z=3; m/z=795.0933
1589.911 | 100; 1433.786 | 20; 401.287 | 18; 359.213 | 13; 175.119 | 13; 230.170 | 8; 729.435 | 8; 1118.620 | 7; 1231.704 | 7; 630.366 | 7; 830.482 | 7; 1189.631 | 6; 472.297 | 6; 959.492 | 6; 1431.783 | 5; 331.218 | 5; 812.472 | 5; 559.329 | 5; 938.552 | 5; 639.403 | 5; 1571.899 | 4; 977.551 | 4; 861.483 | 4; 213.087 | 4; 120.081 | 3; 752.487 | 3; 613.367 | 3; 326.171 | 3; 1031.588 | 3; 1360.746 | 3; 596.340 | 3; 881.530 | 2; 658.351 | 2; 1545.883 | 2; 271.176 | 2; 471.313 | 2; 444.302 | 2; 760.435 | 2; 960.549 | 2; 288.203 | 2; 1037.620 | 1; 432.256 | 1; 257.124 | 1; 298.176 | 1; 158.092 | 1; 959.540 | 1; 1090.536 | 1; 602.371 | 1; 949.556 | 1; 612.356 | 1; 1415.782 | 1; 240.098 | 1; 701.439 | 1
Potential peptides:
#1 (+229.16)-LGAPALEGVQQMPGFPEGSLR (confidence 0.99)
Modified residues: a TMT 6/10/11-plex tag on the N-terminus
Elemental formula: C103[13C]4H172N27[15N]O31S
Precursor mass error: +0.5 ppm
Cleavages seen: 12 of 20
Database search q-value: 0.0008
Protein match: Protein mab-21-like 4 (MAB21L4, Q08AI8)
Protein positions: 209-229
Organism: Homo sapiens
Neutral mass: 2382.258 Da
Stretches of unproven order: L1-A3, P4-A5, P13-F15, P16-E17, G18-S19
Ions assigned: 120.081 [F immonium], 158.092 [y(1)-NH3], 175.119 [y(1)], 230.170 [tag ion], 271.176 [y(2)-NH3], 288.203 [y(2)], 432.256 [y(4)], 471.313 [b(3)], 639.403 [b(5)], 658.351 [y(6)], 752.487 [b(6)], 881.530 [b(7)], 938.552 [b(8)], 959.492 [y(9)], 1037.620 [b(9)], 1090.536 [y(10)]

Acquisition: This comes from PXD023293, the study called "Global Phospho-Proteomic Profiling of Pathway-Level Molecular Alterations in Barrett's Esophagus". The sample was sourced from Homo sapiens. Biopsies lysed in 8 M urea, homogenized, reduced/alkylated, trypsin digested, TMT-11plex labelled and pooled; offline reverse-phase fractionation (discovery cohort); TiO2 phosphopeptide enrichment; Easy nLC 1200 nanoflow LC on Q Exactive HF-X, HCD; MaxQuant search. The sample: material: esophageal biopsy; multiplexed: Barrett's esophagus, paired adjacent normal and non-Barrett's control biopsies. Proteolysis: trypsin. MS instrument: Q Exactive HF-X. Fragments with a clear isotope pattern were recalculated as singly charged ions.